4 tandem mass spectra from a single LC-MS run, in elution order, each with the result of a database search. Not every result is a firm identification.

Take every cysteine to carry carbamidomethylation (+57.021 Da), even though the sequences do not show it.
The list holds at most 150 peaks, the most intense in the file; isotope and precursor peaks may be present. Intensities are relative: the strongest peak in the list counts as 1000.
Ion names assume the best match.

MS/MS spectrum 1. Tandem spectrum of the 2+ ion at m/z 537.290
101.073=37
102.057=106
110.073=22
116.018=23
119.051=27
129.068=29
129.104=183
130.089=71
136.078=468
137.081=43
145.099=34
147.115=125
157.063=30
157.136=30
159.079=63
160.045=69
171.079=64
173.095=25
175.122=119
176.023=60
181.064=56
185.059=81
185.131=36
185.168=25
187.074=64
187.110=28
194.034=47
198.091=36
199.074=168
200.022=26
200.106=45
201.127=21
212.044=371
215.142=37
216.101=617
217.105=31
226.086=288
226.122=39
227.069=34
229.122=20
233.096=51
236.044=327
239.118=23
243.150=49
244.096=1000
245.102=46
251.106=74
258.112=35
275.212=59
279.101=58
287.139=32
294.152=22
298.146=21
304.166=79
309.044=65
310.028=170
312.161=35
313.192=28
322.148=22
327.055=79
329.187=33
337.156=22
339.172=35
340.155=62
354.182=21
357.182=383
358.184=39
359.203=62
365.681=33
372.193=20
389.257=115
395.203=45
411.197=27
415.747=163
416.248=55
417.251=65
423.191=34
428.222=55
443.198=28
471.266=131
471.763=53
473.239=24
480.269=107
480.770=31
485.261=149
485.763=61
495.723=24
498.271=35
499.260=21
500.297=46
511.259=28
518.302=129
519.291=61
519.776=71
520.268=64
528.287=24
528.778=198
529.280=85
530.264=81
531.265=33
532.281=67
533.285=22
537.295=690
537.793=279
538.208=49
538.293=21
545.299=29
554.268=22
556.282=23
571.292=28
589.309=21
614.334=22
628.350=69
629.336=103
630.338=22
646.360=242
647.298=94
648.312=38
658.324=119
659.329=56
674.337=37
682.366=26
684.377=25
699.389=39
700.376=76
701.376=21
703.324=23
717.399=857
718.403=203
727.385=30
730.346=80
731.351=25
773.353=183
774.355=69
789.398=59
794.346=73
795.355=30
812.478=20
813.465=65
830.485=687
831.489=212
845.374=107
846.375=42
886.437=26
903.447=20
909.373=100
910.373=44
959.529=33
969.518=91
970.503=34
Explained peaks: 147.115 (y1), 275.212 (y2), 389.257 (y3), 518.302 (y4), 646.360 (y5), 717.399 (y6), 359.203 (y6²⁺), 830.485 (y7), 415.747 (y7²⁺), 959.529 (y8), 480.269 (y8²⁺), 244.096 (b2), 357.182 (b3), 428.222 (b4), 556.282 (b5), 129.104 (y1-H2O), 130.089 (y1-NH3), 628.350 (y5-H2O), 629.336 (y5-NH3), 699.389 (y6-H2O), 700.376 (y6-NH3), 812.478 (y7-H2O), 813.465 (y7-NH3), 471.266 (y8-H2O²⁺), 226.086 (b2-H2O), 227.069 (b2-NH3), 339.172 (b3-H2O), 340.155 (b3-NH3), 411.197 (b4-NH3), 216.101 (a2), 329.187 (a3), 528.287 (prec-H2O²⁺), 528.778 (prec-NH3²⁺), 157.136 (int LA-CO), 185.131 (int LA), 200.106 (int AQ), 243.150 (int NK), 258.112 (int QE), 313.192 (int LAQ), 354.182 (int ENK-H2O), 372.193 (int ENK), 443.198 (int AQEN), 101.073 (immonium Q), 102.057 (immonium E), 217.105 (a2 iso1), 245.102 (b2 iso1), 358.184 (b3 iso1), 416.248 (y7²⁺ iso1), 480.770 (y8²⁺ iso1), 529.280 (prec-NH3²⁺ iso1), 630.338 (y5-NH3 iso1), 701.376 (y6-NH3 iso1), 718.403 (y6 iso1), 831.489 (y7 iso1)
Peptide matches:
1) NELAQENKK (99%)

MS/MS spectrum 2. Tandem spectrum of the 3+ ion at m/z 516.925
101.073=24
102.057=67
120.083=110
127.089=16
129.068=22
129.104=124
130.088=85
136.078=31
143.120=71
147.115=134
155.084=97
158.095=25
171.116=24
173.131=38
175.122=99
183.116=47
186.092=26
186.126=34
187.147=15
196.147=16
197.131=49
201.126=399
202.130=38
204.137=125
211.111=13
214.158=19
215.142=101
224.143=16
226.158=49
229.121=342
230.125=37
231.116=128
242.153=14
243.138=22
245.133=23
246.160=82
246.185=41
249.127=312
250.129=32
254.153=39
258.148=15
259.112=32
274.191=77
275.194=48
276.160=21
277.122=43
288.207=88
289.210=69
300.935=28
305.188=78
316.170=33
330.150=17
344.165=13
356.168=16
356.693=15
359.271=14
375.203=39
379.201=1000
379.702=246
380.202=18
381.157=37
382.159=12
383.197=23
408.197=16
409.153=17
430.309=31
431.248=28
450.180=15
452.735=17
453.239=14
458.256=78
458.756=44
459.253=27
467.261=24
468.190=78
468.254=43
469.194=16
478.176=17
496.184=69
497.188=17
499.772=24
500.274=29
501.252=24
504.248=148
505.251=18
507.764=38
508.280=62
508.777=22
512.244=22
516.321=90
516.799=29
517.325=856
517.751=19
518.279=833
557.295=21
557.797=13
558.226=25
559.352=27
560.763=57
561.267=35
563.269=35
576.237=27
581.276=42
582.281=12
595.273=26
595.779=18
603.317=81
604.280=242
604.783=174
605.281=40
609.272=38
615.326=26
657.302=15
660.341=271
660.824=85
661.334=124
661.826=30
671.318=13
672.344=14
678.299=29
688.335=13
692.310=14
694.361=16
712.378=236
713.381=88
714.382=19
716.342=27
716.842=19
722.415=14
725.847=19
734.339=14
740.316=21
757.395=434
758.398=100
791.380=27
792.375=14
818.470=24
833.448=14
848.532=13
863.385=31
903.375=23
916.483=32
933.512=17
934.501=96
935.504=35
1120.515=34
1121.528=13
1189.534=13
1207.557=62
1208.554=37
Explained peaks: 147.115 (y1), 204.137 (y2), 305.188 (y3), 468.254 (y4), 615.326 (y5), 712.378 (y6), 356.693 (y6²⁺), 1120.515 (y10), 560.763 (y10²⁺), 1207.557 (y11), 604.280 (y11²⁺), 660.824 (y12²⁺), 229.121 (b2), 129.104 (y1-H2O), 130.088 (y1-NH3), 186.126 (y2-H2O), 694.361 (y6-H2O), 1189.534 (y11-H2O), 716.342 (y13-H2O²⁺), 211.111 (b2-H2O), 595.273 (b6-H2O), 201.126 (a2), 408.197 (int PFY), 409.153 (int SD(-18.01)SH), 102.057 (immonium E), 120.083 (immonium F), 136.078 (immonium Y), 202.130 (a2 iso1), 230.125 (b2 iso1), 561.267 (y10²⁺ iso1), 604.783 (y11²⁺ iso1), 605.281 (y11²⁺ iso2), 713.381 (y6 iso1), 714.382 (y6 iso2), 716.842 (y13-H2O²⁺ iso1), 1121.528 (y10 iso1), 1208.554 (y11 iso1)
Peptide matches:
1) VEISSD(-18.01)SHPFYTGK (45%)
2) VEISS(-18.01)DSHPFYTGK (25%)
3) VEISSDS(-18.01)HPFYTGK (15%)
The fragments leave the site open.

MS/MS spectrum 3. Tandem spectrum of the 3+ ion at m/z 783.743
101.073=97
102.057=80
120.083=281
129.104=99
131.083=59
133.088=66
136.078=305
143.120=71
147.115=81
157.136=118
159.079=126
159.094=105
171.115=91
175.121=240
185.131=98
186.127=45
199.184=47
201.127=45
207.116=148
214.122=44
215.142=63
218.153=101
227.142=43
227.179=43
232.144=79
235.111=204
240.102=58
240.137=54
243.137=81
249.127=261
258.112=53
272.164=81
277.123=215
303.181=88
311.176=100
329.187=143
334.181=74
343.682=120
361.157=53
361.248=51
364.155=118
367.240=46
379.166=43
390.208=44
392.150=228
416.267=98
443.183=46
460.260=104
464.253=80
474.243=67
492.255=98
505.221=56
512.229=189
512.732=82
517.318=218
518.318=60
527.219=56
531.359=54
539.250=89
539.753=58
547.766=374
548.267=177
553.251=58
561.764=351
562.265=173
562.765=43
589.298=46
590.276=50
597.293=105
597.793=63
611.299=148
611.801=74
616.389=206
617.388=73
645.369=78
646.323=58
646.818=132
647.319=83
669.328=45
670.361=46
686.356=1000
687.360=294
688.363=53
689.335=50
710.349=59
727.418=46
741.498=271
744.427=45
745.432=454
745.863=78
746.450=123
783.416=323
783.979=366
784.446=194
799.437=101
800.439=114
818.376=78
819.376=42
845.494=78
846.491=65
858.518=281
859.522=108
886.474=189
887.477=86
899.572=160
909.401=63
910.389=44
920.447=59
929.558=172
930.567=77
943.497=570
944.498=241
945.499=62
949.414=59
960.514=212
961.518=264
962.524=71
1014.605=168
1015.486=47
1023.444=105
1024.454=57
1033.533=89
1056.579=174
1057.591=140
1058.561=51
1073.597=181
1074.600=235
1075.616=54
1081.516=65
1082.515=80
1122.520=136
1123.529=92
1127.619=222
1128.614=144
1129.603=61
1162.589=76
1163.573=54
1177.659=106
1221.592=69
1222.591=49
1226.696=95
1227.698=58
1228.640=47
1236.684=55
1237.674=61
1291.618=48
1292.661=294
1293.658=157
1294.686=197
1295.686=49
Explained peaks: 175.121 (y1), 460.260 (y4), 589.298 (y5), 686.356 (y6), 343.682 (y6²⁺), 799.437 (y7), 886.474 (y8), 943.497 (y9), 1056.579 (y10), 1127.619 (y11), 1226.696 (y12), 909.401 (b7), 1023.444 (b8), 512.229 (b8²⁺), 1122.520 (b9), 561.764 (b9²⁺), 1221.592 (b10), 611.299 (b10²⁺), 646.818 (b11²⁺), 669.328 (y6-NH3), 553.251 (b9-NH3²⁺), 329.187 (int AIGS), 361.157 (int M(+15.99)NV), 102.057 (immonium E), 120.083 (immonium F), 136.078 (immonium Y), 512.732 (b8²⁺ iso1), 562.265 (b9²⁺ iso1), 562.765 (b9²⁺ iso2), 611.801 (b10²⁺ iso1), 647.319 (b11²⁺ iso1), 687.360 (y6 iso1), 688.363 (y6 iso2), 800.439 (y7 iso1), 887.477 (y8 iso1), 944.498 (y9 iso1), 945.499 (y9 iso2), 1024.454 (b8 iso1), 1057.591 (y10 iso1), 1123.529 (b9 iso1), 1128.614 (y11 iso1), 1222.591 (b10 iso1), 1227.698 (y12 iso1)
Peptide matches:
1) INSHYFM(+15.99)NVVAIGSIPEAVDR as its M+1 isotope (95%)

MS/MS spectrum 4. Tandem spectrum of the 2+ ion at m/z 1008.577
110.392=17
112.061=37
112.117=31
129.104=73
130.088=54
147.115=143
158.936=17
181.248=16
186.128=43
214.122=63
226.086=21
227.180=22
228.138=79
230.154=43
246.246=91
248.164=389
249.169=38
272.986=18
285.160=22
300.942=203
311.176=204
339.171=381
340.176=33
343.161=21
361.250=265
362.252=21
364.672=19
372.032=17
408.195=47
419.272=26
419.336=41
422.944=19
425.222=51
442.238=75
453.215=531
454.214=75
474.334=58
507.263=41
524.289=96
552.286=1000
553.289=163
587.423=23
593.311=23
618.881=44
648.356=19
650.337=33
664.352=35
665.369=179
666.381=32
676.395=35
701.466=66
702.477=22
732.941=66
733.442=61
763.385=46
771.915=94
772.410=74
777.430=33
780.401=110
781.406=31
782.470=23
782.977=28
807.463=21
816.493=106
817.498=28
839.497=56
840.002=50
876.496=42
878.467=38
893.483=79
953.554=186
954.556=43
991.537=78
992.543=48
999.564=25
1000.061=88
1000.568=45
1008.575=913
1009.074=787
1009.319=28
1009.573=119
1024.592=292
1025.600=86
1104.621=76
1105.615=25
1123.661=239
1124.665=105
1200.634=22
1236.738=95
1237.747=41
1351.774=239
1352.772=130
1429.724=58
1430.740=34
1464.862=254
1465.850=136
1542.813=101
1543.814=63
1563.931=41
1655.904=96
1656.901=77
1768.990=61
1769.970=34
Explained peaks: 147.115 (y1), 248.164 (y2), 361.250 (y3), 474.334 (y4), 587.423 (y5), 701.466 (y6), 816.493 (y7), 953.554 (y8), 1024.592 (y9), 1123.661 (y10), 1236.738 (y11), 618.881 (y11²⁺), 1351.774 (y12), 676.395 (y12²⁺), 1464.862 (y13), 732.941 (y13²⁺), 1563.931 (y14), 782.470 (y14²⁺), 839.497 (y15²⁺), 226.086 (b3), 339.171 (b4), 453.215 (b5), 552.286 (b6), 665.369 (b7), 780.401 (b8), 893.483 (b9), 1429.724 (b14), 1542.813 (b15), 771.915 (b15²⁺), 1655.904 (b16), 1768.990 (b17), 129.104 (y1-H2O), 130.088 (y1-NH3), 230.154 (y2-H2O), 311.176 (a4), 425.222 (a5), 524.289 (a6), 999.564 (prec-H2O²⁺), 1000.061 (prec-NH3²⁺), 1008.575 (prec²⁺), 186.128 (int NV-CO), 214.122 (int NV), 227.180 (int LI), 228.138 (int IN), 285.160 (int GIN), 442.238 (int NVLD), 249.169 (y2 iso1), 340.176 (b4 iso1), 362.252 (y3 iso1), 553.289 (b6 iso1), 733.442 (y13²⁺ iso1), 772.410 (b15²⁺ iso1), 781.406 (b8 iso1), 782.977 (y14²⁺ iso1), 817.498 (y7 iso1), 840.002 (y15²⁺ iso1), 954.556 (y8 iso1), 1000.568 (prec-NH3²⁺ iso1), 1009.074 (prec²⁺ iso1), 1009.573 (prec²⁺ iso2), 1025.600 (y9 iso1), 1124.665 (y10 iso1), 1237.747 (y11 iso1), 1352.772 (y12 iso1), 1430.740 (b14 iso1), 1543.814 (b15 iso1), 1656.901 (b16 iso1)
Peptide matches:
1) AD(-18.01)GINVLDIVAHDNLIITK (85%)

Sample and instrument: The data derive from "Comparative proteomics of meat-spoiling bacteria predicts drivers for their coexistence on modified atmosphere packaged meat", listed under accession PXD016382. Conditions of this sample: material: bacterial cells; medium: meat simulation medium; time: exponential growth phase. Proteins were proteolysed with trypsin. Spectra from Q Exactive HF-X, fragmentation method HCD.